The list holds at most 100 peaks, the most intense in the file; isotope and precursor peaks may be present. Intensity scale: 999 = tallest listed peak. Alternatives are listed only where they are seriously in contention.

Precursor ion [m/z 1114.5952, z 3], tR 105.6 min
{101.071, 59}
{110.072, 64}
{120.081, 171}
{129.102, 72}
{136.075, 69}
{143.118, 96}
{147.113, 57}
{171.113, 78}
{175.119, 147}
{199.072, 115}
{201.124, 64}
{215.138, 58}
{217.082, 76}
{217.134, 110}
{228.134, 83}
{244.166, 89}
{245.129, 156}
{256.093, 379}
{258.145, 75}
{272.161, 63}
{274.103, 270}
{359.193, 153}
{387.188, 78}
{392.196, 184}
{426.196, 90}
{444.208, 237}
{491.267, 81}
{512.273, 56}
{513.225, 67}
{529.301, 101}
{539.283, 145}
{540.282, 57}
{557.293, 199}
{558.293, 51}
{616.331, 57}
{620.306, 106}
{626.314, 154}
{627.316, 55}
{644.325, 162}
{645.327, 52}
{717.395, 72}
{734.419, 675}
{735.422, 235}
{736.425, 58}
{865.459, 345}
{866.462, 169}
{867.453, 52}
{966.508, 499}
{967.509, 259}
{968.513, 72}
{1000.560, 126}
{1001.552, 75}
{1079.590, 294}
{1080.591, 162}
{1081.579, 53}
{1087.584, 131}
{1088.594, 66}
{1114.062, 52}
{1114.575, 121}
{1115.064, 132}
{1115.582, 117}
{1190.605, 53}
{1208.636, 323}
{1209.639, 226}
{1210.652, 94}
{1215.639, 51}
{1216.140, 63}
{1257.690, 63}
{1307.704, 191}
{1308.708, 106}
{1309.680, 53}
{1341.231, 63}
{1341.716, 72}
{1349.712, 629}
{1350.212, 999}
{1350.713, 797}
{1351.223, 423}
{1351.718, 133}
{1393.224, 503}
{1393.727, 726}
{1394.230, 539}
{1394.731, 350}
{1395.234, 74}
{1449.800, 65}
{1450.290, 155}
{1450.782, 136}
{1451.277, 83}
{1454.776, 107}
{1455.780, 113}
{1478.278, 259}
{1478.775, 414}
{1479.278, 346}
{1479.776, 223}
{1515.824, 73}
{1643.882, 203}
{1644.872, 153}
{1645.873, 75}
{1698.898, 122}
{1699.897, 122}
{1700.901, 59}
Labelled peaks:
101.07 → imm Q
120.08 → imm F
136.08 → imm Y
143.12 → internal GL-CO
171.11 → internal GL
175.12 → y1+
199.07 → b2-H2O+
201.12 → internal LS
215.14 → internal LT
217.08 → b2+
217.13 → internal PF-CO
228.13 → internal GLG
245.13 → internal PF
256.09 → b3-H2O+
258.15 → internal GLS
272.16 → internal TGL
274.10 → b3+
359.19 → a4+
387.19 → b4+
392.20 → internal PFF
426.20 → b5-H2O+
444.21 → b5+
491.27 → internal PFFV
529.30 → a6+
539.28 → b6-H2O+
540.28 → b6-H2O+ iso1
557.29 → b6+
558.29 → b6+ iso1
616.33 → a7+
620.31 → internal PFFVE
626.31 → b7-H2O+
627.32 → b7-H2O+ iso1
644.33 → b7+
645.33 → b7+ iso1
717.40 → y6-NH3+
734.42 → y6+
735.42 → y6+ iso1
736.43 → y6+ iso2
865.46 → y7+
866.46 → y7+ iso1
966.51 → y8+
967.51 → y8+ iso1
968.51 → y8+ iso2
1079.59 → y9+
1080.59 → y9+ iso1
1208.64 → y10+
1209.64 → y10+ iso1
1210.65 → y10+ iso2
1307.70 → y11+
1308.71 → y11+ iso1
1349.71 → y23++
1350.21 → y23++ iso1
1350.71 → y23++ iso2
1351.22 → y23++ iso3
1454.78 → y12+
1455.78 → y12+ iso1
1515.82 → b15+
1643.88 → b16+
1644.87 → b16+ iso1
1645.87 → b16+ iso2
1698.90 → y14+
1699.90 → y14+ iso1
1700.90 → y14+ iso2
Best match: DTGLGLSPTASLRVFQPFFVELTMPYSVIR
Match confidence: 99%
PTMs: none | Share of listed intensity explained: 67%

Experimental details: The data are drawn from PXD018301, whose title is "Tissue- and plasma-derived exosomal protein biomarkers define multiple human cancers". Species in the dataset: Homo sapiens and Mus musculus. Recorded for this sample: strain: 4T1 (breast cancer cell line); material: exosomes from cell culture supernatant; extract: sequential ultracentrifugation, tryptic digest. Proteins were subjected to digestion with trypsin. The technique used to fragment the peptides was HCD.